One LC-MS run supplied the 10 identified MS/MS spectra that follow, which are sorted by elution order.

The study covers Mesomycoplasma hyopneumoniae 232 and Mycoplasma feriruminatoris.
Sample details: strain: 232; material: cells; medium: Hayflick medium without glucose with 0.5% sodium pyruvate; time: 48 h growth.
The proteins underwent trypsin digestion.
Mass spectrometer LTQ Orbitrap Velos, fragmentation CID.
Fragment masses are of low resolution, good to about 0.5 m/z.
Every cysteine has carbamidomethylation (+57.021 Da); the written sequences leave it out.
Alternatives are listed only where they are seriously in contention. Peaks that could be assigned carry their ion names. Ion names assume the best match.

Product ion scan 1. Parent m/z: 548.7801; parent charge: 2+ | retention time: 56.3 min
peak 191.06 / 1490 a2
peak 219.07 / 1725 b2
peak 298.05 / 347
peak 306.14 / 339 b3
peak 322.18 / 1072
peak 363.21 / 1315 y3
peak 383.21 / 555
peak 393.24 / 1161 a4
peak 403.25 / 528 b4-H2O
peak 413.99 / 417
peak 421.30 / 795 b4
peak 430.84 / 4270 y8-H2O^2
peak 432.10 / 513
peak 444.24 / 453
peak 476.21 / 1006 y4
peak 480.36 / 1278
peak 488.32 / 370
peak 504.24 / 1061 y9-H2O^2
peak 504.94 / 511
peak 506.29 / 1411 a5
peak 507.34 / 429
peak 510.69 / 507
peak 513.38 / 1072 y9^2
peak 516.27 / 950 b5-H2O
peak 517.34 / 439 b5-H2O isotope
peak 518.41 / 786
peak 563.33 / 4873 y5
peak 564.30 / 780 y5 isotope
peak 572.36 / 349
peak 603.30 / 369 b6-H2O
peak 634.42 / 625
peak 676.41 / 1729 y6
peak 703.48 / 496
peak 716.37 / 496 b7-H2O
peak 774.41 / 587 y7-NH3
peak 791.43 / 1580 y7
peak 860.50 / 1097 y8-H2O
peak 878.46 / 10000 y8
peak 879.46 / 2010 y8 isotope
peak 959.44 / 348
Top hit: AFSDISISEK [0.99]

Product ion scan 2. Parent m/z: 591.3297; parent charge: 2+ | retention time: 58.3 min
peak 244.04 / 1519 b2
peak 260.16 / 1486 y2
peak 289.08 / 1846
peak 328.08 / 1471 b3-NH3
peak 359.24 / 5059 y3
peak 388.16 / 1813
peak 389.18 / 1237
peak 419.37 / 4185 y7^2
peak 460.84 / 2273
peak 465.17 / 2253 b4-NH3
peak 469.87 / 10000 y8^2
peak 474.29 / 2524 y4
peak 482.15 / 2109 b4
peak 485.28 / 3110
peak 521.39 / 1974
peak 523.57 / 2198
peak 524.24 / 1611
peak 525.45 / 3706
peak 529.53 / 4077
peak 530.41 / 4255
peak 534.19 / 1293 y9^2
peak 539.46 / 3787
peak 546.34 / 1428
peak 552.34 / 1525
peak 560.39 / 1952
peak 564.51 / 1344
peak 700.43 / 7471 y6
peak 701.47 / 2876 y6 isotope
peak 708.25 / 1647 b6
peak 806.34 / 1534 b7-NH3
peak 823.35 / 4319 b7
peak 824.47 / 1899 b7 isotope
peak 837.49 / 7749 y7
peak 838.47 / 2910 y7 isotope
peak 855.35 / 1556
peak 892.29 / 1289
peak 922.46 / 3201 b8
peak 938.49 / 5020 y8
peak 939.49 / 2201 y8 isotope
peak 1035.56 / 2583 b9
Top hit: NETHIIDVLK [0.99]

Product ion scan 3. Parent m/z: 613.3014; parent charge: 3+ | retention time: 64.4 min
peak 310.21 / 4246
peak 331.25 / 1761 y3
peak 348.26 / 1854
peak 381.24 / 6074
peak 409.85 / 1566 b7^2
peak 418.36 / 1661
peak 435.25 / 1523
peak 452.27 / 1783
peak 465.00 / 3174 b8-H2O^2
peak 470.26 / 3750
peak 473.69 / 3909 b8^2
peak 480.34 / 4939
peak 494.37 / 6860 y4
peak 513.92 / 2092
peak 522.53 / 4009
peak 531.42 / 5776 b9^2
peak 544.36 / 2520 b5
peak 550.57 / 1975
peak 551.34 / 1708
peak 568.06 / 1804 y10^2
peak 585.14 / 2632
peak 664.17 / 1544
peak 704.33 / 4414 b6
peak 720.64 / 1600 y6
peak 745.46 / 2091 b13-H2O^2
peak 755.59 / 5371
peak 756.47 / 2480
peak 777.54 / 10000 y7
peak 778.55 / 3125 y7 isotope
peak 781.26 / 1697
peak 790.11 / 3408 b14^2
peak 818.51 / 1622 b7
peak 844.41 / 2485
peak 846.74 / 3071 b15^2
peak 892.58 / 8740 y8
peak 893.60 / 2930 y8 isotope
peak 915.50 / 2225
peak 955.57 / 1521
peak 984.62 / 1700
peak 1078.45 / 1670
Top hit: FHTSACNQDGLIYAIK [0.99]

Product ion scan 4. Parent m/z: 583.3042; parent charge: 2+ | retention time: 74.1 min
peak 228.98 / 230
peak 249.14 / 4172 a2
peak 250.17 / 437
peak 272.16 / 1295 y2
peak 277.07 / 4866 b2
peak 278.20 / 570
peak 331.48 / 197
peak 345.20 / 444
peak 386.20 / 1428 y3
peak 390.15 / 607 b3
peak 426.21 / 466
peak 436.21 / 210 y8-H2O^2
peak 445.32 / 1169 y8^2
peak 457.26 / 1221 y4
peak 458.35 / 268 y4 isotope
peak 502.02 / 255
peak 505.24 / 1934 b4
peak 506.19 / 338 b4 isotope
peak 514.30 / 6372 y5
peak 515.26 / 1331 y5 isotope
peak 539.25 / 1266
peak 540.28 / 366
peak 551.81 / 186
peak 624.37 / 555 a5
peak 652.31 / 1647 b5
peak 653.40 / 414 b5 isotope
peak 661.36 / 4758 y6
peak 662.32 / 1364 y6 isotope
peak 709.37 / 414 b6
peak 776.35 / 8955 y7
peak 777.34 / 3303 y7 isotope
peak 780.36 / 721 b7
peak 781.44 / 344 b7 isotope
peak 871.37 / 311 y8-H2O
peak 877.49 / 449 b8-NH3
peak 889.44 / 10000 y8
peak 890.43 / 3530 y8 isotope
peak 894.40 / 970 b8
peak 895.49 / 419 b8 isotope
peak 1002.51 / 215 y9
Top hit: YLIDFGANPR [0.99]

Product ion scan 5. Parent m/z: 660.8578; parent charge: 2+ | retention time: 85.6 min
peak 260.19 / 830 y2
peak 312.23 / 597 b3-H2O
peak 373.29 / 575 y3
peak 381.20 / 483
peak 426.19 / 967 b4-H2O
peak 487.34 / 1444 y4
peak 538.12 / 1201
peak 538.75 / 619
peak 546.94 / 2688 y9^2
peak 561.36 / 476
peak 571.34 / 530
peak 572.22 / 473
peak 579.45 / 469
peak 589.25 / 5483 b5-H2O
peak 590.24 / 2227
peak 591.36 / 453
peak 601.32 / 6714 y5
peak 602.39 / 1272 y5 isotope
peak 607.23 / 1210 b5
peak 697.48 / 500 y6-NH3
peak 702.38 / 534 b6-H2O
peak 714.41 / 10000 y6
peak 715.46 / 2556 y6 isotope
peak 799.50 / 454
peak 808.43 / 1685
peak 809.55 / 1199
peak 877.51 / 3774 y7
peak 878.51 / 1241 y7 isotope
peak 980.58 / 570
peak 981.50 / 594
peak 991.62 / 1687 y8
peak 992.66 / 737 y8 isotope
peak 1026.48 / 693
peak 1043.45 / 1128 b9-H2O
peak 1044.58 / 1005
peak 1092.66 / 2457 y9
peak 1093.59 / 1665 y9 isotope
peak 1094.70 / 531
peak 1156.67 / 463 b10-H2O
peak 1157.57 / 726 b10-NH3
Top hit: EVTNYLNNLLK [0.90]

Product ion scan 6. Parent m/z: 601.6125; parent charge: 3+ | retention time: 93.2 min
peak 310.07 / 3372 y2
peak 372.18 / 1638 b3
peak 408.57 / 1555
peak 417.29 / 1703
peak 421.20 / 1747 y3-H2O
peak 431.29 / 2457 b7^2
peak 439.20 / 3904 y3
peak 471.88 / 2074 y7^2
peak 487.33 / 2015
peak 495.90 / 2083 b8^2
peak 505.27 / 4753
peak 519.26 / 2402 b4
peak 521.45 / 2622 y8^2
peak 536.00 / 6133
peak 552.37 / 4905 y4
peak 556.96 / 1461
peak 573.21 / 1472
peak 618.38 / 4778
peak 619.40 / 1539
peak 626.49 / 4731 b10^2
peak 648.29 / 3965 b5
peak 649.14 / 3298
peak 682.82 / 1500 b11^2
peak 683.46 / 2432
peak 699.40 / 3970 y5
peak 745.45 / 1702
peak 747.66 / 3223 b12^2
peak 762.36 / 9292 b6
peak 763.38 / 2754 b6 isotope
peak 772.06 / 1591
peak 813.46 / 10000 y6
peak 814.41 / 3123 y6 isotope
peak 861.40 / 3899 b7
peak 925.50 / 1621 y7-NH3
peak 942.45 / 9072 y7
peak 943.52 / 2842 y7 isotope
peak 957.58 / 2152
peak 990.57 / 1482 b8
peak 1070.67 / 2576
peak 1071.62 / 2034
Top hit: DQQFENVENFLEYK [0.99]

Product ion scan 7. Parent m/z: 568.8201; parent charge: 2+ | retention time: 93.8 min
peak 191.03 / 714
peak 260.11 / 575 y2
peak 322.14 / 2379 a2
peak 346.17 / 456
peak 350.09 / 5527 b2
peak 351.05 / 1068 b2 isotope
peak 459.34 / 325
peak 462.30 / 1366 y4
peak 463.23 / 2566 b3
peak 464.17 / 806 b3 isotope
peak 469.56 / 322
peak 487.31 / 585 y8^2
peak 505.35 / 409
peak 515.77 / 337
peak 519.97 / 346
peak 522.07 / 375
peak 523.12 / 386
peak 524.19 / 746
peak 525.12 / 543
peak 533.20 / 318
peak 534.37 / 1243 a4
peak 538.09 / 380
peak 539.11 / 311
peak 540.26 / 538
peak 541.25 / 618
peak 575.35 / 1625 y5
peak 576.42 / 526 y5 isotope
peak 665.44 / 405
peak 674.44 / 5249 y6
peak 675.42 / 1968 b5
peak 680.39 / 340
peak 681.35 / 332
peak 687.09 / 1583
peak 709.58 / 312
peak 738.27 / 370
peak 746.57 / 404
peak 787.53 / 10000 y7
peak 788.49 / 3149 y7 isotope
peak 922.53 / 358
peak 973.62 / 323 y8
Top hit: YWLVISDLK [0.99]

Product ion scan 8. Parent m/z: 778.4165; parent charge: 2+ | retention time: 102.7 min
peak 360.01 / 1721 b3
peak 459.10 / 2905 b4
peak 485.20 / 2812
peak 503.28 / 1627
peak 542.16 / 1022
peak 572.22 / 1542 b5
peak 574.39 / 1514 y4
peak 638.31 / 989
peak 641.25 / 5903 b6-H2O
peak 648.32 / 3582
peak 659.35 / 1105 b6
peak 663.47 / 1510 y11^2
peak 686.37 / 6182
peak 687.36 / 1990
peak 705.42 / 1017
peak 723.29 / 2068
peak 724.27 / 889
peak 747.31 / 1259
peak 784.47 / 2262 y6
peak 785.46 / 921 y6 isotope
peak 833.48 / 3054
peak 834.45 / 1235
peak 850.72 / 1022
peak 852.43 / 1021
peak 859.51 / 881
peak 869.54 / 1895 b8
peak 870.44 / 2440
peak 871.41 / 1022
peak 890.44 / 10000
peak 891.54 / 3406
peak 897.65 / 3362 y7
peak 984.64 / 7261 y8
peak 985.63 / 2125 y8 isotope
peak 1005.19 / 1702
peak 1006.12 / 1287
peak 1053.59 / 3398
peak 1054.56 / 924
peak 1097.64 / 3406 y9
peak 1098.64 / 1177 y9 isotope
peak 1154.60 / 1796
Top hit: DDEVISLPIWLQK [0.90]

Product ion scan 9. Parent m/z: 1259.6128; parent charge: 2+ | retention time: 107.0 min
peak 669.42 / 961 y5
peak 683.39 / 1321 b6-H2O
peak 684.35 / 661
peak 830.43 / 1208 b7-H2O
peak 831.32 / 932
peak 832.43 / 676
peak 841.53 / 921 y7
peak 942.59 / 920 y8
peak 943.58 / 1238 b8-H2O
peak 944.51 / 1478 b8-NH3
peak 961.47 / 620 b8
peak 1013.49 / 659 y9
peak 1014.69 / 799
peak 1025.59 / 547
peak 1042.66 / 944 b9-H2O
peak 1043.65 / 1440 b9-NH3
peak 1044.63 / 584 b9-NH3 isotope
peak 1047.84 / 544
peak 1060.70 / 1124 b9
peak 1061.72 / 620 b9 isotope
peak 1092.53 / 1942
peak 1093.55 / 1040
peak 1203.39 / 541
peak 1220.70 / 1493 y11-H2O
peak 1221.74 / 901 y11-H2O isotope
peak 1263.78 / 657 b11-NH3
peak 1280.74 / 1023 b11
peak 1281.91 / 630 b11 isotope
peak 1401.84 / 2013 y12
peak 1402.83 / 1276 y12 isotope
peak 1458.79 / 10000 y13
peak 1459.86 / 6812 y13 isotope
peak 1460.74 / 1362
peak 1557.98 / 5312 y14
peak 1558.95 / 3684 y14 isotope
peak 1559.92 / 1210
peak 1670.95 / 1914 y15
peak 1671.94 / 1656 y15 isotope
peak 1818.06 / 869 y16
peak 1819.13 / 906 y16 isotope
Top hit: ENTDQLFIVGYPQATGDFFLDK [0.90]

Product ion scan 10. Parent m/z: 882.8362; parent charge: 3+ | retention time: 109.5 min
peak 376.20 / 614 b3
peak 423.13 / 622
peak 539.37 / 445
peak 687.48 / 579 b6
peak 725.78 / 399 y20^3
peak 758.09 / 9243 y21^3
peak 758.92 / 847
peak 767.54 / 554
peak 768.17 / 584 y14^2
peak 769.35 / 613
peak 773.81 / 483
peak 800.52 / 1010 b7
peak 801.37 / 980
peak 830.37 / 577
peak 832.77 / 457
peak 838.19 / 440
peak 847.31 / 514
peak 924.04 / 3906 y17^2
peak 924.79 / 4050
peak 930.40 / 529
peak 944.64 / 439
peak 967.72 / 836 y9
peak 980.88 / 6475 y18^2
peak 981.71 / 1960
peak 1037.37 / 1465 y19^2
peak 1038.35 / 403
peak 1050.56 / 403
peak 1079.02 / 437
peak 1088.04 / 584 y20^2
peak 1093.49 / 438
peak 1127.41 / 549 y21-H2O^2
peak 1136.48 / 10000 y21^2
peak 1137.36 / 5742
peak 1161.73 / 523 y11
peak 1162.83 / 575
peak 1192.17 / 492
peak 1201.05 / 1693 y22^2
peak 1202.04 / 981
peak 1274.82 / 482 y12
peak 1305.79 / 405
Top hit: FVEPTLINPTFIIGHPIEISPLAK [0.90]